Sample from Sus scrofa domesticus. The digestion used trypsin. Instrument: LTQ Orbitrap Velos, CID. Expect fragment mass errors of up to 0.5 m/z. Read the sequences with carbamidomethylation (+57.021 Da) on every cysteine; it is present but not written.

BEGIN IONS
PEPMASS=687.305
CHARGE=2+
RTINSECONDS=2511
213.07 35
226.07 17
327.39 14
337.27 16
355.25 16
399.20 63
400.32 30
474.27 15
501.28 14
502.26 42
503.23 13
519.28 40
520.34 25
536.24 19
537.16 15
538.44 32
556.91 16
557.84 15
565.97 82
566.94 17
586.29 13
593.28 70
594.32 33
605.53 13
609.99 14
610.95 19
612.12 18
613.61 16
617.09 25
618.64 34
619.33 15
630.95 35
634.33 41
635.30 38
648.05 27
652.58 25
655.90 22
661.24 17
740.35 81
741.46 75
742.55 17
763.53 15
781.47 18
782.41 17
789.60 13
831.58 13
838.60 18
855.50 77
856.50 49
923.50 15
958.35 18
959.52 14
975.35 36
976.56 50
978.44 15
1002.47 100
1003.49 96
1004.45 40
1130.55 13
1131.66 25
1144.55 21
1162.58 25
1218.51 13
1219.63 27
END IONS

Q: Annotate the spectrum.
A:
y2 213.07
b2-H2O 226.07
b3-NH3 355.25
y3 399.20
b4-H2O 501.28
b4 519.28
y4 536.24
y9²⁺ 565.97
y5 593.28
y5+i 594.32
b10²⁺ 609.99
b5 634.33
y6 740.35
b6 781.47
y7 855.50
y7+i 856.50
b8-NH3 958.35
b8-NH3+i 959.52
b8 975.35
y8 1002.47
y9 1130.55
b9-NH3 1144.55
b10 1218.51

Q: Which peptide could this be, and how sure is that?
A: NEKFDFGHWGH
Confidence in the match: 99%

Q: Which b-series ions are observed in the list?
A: b4, b5, b6, b8 and b10.

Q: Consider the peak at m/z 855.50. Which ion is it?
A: What appears at m/z 855.50 is y7, namely the last 7 residues (DFGHWGH), charge 1+.

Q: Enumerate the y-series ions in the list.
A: y2, y3, y4, y5, y6, y7, y8 and y9.

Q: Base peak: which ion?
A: You are looking at y8 at m/z 1002.47, which corresponds to the last 8 residues (FDFGHWGH), charge 1+.